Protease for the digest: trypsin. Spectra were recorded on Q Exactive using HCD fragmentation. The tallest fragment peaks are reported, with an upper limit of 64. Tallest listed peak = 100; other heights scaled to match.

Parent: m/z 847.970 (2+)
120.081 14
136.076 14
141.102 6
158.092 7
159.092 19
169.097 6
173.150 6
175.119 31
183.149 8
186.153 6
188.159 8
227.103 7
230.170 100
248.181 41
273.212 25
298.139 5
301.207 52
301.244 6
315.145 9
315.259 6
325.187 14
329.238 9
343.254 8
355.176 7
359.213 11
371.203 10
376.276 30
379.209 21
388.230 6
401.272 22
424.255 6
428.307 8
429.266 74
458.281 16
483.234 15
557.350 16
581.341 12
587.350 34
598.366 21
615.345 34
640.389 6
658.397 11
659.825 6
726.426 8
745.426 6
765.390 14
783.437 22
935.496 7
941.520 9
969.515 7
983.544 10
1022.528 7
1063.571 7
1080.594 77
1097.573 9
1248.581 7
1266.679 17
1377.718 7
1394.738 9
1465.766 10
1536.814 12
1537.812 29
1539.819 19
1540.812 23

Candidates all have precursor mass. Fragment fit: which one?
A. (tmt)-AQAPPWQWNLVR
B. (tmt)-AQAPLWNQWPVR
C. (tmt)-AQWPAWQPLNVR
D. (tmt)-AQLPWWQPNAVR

Answer: C, (tmt)-AQWPAWQPLNVR.

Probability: 99%
Ions assigned:
| m/z | ion |
|---|---|
| 141.102 | int. PA-CO |
| 158.092 | y1-NH3 |
| 159.092 | imm(W) |
| 169.097 | int. PA |
| 175.119 | y1 |
| 230.170 | whole tag |
| 273.212 | a1 |
| 301.207 | b1 |
| 315.145 | int. QW |
| 325.187 | int. PLN |
| 355.176 | int. WPA |
| 371.203 | y3-NH3 |
| 388.230 | y3 |
| 401.272 | a2 |
| 424.255 | int. PLNV |
| 429.266 | b2 |
| 483.234 | int. QWPA |
| 581.341 | y5-NH3 |
| 587.350 | a3 |
| 598.366 | y5 |
| 615.345 | b3 |
| 726.426 | y6 |
| 783.437 | b5 |
| 941.520 | a6 |
| 969.515 | b6 |
| 983.544 | y8 |
| 1063.571 | y9-NH3 |
| 1080.594 | y9 |
| 1097.573 | b7 |
| 1266.679 | y10 |
| 1377.718 | y11-NH3 |
| 1394.738 | y11 |